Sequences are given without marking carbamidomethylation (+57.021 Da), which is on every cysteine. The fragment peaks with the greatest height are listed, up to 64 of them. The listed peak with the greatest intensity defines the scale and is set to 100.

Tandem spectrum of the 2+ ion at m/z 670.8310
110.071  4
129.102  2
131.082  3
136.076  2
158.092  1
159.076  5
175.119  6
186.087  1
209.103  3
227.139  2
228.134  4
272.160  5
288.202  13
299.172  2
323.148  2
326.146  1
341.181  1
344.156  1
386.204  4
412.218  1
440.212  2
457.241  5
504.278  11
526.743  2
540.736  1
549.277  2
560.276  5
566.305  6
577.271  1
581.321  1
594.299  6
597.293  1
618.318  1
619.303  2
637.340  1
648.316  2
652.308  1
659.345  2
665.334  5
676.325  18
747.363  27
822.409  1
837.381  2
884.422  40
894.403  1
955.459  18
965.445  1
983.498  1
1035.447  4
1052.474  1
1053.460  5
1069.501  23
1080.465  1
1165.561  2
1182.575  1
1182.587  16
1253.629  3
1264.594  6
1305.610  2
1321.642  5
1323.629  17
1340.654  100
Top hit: SALNAHAGDSELR
Probability correct: 99%
Mods: none
Formula: C54H89N19O21
Calculated mass: 1339.6480 Da
Intensity explained: 85%
Precursor neutral mass: 1339.647 Da
Stretches of unproven order: S10-E11
Labelled peaks: 1340.65 -> parent | 884.42 -> y8 | 747.36 -> y7 | 1069.50 -> y10 | 676.33 -> y6 | 955.46 -> y9 | 1182.59 -> y11 | 288.20 -> y2 | 504.28 -> y4 | 594.30 -> b6 | 566.31 -> a6 | 175.12 -> y1 | 665.33 -> b7 | 457.24 -> b5 | 159.08 -> b2 | 272.16 -> b3 | 1053.46 -> b11 | 228.13 -> int. LN | 110.07 -> imm. H | 1035.45 -> b11-H2O | 386.20 -> b4 | 1253.63 -> y12 | 209.10 -> int. AH | 131.08 -> a2 | 837.38 -> b9 | 619.30 -> y5 | 299.17 -> int. ALN | 440.21 -> b5-NH3 | 1165.56 -> y11-NH3 | 323.15 -> int. NAH | 526.74 -> y10-NH3^2 | 158.09 -> y1-NH3 | 577.27 -> b6-NH3 | 186.09 -> int. NA | 637.34 -> a7 | 1052.47 -> y10-NH3

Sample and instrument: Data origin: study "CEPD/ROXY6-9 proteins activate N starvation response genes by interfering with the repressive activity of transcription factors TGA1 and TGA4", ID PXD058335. organism=Arabidopsis thaliana. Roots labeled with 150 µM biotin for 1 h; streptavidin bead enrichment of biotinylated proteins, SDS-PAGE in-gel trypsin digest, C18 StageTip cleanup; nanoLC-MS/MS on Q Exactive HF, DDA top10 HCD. The digestion used trypsin. Spectrometer: Q Exactive HF. The software merged each recognised isotope cluster into one peak at charge 1.